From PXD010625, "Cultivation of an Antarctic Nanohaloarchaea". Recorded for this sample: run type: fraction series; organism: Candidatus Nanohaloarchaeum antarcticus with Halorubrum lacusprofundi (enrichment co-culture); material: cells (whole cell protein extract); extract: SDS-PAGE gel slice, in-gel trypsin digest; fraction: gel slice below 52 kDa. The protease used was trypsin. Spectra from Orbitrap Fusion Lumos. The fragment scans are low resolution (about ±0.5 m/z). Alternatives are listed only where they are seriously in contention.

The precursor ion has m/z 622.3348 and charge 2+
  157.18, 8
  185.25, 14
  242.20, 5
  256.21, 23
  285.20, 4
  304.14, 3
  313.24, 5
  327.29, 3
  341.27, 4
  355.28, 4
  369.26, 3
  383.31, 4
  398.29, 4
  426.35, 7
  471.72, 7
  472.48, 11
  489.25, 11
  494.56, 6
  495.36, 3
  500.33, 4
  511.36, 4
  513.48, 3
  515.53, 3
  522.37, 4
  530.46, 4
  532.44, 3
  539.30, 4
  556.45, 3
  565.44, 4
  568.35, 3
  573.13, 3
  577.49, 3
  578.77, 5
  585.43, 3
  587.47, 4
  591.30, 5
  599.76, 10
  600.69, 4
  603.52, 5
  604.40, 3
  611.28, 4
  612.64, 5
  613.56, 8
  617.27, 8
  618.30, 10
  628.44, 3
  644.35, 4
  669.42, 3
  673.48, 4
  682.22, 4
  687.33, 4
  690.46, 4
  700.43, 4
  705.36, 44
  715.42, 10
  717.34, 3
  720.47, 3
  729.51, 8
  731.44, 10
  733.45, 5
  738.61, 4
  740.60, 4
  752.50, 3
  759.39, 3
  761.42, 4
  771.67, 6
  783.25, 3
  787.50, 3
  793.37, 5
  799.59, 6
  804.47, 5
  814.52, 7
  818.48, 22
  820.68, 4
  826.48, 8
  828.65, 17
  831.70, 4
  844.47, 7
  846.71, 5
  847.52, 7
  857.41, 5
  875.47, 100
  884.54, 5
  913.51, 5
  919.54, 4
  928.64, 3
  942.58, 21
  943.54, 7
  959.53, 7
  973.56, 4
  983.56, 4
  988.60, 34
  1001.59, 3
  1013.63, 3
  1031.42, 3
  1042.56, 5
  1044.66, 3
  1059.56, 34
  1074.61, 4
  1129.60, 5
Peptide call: ALALGLSEGEQR
Posterior probability: 99%
Formula: C52H90N16O19
Backbone bonds with an ion: 7 of 11
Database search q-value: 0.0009
Neutral mass: 1242.655 Da
Stretches of unproven order: A1-L2, G9-R12
Matched peaks: {"b2": 185.25, "b3": 256.21, "y2-H2O": 285.20, "a4": 341.27, "b4": 369.26, "a5": 398.29, "b5": 426.35, "y4": 489.25, "b6": 539.30, "y5": 618.30, "y6-H2O": 687.33, "y6": 705.36, "y7": 818.48, "y8-H2O": 857.41, "y8": 875.47, "y9": 988.60, "y10-NH3": 1042.56, "y10": 1059.56}